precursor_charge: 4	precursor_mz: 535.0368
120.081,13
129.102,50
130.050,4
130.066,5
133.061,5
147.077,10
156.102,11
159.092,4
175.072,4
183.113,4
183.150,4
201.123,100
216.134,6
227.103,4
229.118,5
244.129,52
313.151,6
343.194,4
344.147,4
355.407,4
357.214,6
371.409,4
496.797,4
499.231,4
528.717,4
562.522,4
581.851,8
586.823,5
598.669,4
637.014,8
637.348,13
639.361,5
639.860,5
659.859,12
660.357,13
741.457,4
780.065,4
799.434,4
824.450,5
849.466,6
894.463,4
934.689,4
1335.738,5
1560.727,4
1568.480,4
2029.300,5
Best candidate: DIDSKWTEGIKEHIKLPQ
Chance of being right: 0.90
Runners-up: none
Precursor error: -1.6 ppm
Matched intensity: 51%
Cleavages seen: 7 of 17
Taxon: Trichoplusia ni
Order not fixed by the main ion series: D1-I2, S4-E8, G9-I10, K11-K15
Annotation:
  130.050 y1-NH3
  147.077 y1
  159.092 Imm-W
  201.123 a2
  216.134 internal SK
  227.103 y2-NH3
  229.118 b2
  244.129 y2
  344.147 b3
  357.214 y3
  496.797 y8(2+)
  581.851 y10(2+)
  598.669 y15(3+)
  637.014 y16(3+)
  637.348 y16(3+) M+1

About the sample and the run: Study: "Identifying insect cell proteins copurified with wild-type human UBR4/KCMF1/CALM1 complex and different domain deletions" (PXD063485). Species of origin: Trichoplusia ni. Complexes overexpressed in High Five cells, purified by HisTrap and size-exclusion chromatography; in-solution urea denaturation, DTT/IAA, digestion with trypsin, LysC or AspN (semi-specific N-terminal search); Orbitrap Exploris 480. Digestion protease: Asp-N. Acquired on Orbitrap Exploris 480 with HCD.